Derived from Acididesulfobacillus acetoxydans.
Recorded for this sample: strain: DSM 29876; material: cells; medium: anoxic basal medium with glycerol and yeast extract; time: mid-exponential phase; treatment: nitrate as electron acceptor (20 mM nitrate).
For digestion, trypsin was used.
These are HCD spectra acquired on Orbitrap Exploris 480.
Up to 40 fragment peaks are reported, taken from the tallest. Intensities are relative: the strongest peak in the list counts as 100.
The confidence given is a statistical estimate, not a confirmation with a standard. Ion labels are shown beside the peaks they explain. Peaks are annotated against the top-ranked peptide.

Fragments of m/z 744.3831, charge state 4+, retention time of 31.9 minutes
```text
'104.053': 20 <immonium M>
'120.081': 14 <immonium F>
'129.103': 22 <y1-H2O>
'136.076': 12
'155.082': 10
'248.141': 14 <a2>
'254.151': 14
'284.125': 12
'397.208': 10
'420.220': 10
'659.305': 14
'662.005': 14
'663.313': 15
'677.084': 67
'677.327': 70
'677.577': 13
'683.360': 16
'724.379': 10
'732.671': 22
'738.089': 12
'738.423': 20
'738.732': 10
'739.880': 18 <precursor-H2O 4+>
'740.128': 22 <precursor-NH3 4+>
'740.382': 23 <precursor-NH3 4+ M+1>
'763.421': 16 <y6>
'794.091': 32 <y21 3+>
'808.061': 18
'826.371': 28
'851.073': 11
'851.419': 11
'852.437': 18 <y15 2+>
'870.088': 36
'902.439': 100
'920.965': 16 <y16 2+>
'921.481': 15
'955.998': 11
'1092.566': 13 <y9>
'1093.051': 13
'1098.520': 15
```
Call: QFMSTPVIMVHPNDTIADTIALM[Oxidation]REK
ID confidence: 0.60